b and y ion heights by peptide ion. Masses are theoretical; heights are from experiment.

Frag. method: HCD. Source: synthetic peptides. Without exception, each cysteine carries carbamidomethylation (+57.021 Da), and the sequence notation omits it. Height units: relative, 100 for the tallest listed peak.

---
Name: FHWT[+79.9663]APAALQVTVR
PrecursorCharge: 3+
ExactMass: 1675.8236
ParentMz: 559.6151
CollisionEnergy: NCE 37
peakList:
  175.119: 35  # y1
  274.187: 11  # y2
  285.135: 33  # b2
  375.235: 52  # y3
  471.214: 23  # b3
  474.303: 81  # y4
  602.362: 100  # y5
  715.446: 29  # y6
  723.265: 21  # b5
  765.385: 4  # y13++
  786.483: 21  # y7
  857.520: 12  # y8
  891.355: 17  # b7
  962.392: 17  # b8

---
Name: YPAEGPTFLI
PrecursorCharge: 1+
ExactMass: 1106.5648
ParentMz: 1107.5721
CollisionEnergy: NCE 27
peakList:
  261.123: 7  # b2
  332.160: 4  # b3
  461.203: 14  # b4
  518.225: 13  # b5
  590.355: 29  # y5
  615.277: 5  # b6
  647.376: 30  # y6
  716.325: 24  # b7
  776.419: 16  # y7
  847.456: 8  # y8
  863.393: 66  # b8
  944.509: 24  # y9
  976.477: 100  # b9

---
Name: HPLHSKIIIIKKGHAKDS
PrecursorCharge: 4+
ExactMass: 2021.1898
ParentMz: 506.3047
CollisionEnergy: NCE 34
peakList:
  106.050: 24  # y1
  221.077: 31  # y2
  234.134: 5  # b6+++
  235.119: 55  # b2
  243.135: 18  # b4++
  279.138: 11  # y5++
  286.651: 7  # b5++
  307.648: 13  # y6++
  348.203: 31  # b3
  349.172: 22  # y3
  350.698: 71  # b6++
  371.696: 25  # y7++
  403.915: 7  # y11+++
  407.240: 60  # b7++
  420.209: 24  # y4
  435.743: 22  # y8++
  441.610: 5  # y12+++
  463.782: 45  # b8++
  470.310: 11  # b12+++
  484.308: 4  # y13+++
  485.262: 27  # b4
  489.317: 5  # b13+++
  492.285: 45  # y9++
  513.319: 11  # y14+++
  520.324: 29  # b9++
  535.003: 4  # b14+++
  548.827: 60  # y10++
  557.268: 13  # y5
  558.682: 5  # b15+++
  559.005: 36  # y15+++
  572.294: 9  # b5
  576.866: 5  # b10++
  596.700: 13  # y16+++
  601.381: 9  # b16+++
  605.369: 76  # y11++
  614.289: 49  # y6
  629.051: 100  # y17+++
  639.723: 2  # b17+++
  661.911: 44  # y12++
  700.389: 11  # b6
  725.959: 11  # y13++
  733.472: 5  # b13++
  742.384: 35  # y7
  769.475: 22  # y14++
  813.473: 5  # b7
  838.004: 15  # y15++
  870.479: 24  # y8
  894.546: 5  # y16++
  926.557: 2  # b8
  983.563: 16  # y9
  1039.641: 4  # b9
  1096.647: 9  # y10
  1209.731: 2  # y11

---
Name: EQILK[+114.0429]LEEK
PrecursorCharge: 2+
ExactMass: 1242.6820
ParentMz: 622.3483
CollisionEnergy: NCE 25
peakList:
  147.113: 14  # y1
  258.108: 62  # b2
  276.155: 23  # y2
  371.193: 26  # b3
  405.198: 23  # y3
  437.256: 13  # y6++
  484.277: 7  # b4
  493.798: 26  # y7++
  518.282: 70  # y4
  557.827: 5  # y8++
  726.414: 6  # b5
  760.420: 93  # y5
  839.499: 4  # b6
  873.504: 100  # y6
  968.541: 5  # b7
  986.588: 77  # y7
  1097.584: 4  # b8

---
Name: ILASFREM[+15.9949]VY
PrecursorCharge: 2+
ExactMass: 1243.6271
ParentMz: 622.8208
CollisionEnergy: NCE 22
peakList:
  182.081: 11  # y1
  227.175: 54  # b2
  281.150: 9  # y2
  298.213: 12  # b3
  385.245: 3  # b4
  428.185: 1  # y3
  482.750: 13  # b8++
  509.737: 8  # y8++
  532.284: 18  # b9++
  566.279: 7  # y9++
  688.414: 2  # b6
  713.329: 5  # y5
  817.457: 2  # b7
  860.397: 11  # y6
  947.429: 28  # y7
  964.492: 15  # b8
  1018.466: 100  # y8
  1063.560: 8  # b9
  1131.550: 11  # y9

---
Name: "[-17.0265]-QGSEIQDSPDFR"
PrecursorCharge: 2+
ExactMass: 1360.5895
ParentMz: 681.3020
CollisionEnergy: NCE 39
peakList:
  169.061: 4  # b2
  175.119: 16  # y1
  256.093: 10  # b3
  322.187: 100  # y2
  385.135: 22  # b4
  437.214: 3  # y3
  498.219: 2  # b5
  534.267: 14  # y4
  621.299: 41  # y5
  736.326: 21  # y6
  864.385: 23  # y7
  977.469: 4  # y8

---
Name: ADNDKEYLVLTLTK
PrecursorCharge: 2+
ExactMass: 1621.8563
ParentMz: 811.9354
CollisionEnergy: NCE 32
peakList:
  147.113: 38  # y1
  187.071: 16  # b2
  248.160: 100  # y2
  301.114: 13  # b3
  361.245: 43  # y3
  416.141: 32  # b4
  418.675: 1  # b7++
  462.292: 66  # y4
  475.217: 11  # b8++
  524.751: 11  # b9++
  544.236: 13  # b5
  575.376: 51  # y5
  581.293: 5  # b10++
  604.368: 19  # y10++
  631.817: 11  # b11++
  661.882: 7  # y11++
  673.279: 37  # b6
  674.445: 35  # y6
  718.903: 31  # y12++
  738.883: 4  # b13++
  776.417: 13  # y13++
  787.529: 32  # y7
  836.342: 25  # b7
  949.426: 46  # b8
  950.592: 48  # y8
  1048.495: 49  # b9
  1079.635: 57  # y9
  1161.579: 16  # b10
  1207.730: 16  # y10
  1262.626: 11  # b11
  1322.757: 6  # y11
  1375.710: 3  # b12
  1436.800: 2  # y12

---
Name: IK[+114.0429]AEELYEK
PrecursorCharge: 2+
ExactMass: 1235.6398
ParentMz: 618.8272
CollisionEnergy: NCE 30
peakList:
  147.113: 16  # y1
  276.155: 13  # y2
  356.229: 9  # b2
  427.266: 4  # b3
  439.219: 15  # y3
  552.303: 11  # y4
  556.309: 2  # b4
  562.285: 41  # y8++
  681.345: 9  # y5
  685.352: 8  # b5
  798.436: 11  # b6
  810.388: 18  # y6
  881.425: 100  # y7
  961.499: 6  # b7
  1090.542: 3  # b8
  1123.563: 21  # y8